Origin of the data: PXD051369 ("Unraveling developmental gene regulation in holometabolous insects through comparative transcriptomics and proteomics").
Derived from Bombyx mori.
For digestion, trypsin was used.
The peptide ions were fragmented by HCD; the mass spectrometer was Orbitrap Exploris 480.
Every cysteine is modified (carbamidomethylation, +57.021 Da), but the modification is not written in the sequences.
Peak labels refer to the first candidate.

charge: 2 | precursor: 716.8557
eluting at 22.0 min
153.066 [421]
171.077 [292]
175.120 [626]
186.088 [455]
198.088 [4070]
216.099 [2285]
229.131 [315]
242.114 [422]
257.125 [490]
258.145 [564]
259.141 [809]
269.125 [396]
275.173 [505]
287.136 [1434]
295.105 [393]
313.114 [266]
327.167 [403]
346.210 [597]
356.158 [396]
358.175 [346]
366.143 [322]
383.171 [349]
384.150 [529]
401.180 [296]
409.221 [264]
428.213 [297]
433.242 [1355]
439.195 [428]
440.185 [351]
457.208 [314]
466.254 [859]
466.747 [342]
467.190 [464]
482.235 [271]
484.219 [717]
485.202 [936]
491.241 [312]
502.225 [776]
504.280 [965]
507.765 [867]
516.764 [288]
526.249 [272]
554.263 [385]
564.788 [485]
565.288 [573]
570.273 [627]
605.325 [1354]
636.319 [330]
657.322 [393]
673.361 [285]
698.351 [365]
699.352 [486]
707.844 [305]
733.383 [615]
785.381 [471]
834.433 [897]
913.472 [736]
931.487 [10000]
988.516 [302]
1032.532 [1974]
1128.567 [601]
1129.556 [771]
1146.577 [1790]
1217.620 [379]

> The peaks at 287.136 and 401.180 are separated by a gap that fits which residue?
For a gap of 114.044, the match is asparagine (N), with residue mass 114.043.

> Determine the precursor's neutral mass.
(m/z − 1.00728) × 2 = 1431.697 Da.

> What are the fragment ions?
275.173 [y2] | 346.210 [y3] | 433.242 [y4] | 504.280 [y5] | 605.325 [y6] | 733.383 [y7] | 834.433 [y8] | 931.487 [y9] | 466.254 [y9++] | 1032.532 [y10] | 516.764 [y10++] | 1146.577 [y11] | 1217.620 [y12] | 216.099 [b3] | 287.136 [b4] | 401.180 [b5] | 502.225 [b6] | 258.145 [y2-NH3] | 913.472 [y9-H2O] | 507.765 [y10-H2O++] | 1128.567 [y11-H2O] | 1129.556 [y11-NH3] | 564.788 [y11-H2O++] | 565.288 [y11-NH3++] | 636.319 [y13-NH3++] | 198.088 [b3-H2O] | 269.125 [b4-H2O] | 383.171 [b5-H2O] | 384.150 [b5-NH3] | 484.219 [b6-H2O] | 485.202 [b6-NH3] | 259.141 [a4] | 707.844 [precursor-H2O++] | 186.088 [int. AN] | 257.125 [int. AAN] | 327.167 [int. PTQ] | 358.175 [int. AANT] | 428.213 [int. TPTQ]

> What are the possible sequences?
GSAANTPTQTASAQK
Confidence in the match: 99%

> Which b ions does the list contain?
b3, b4, b5 and b6.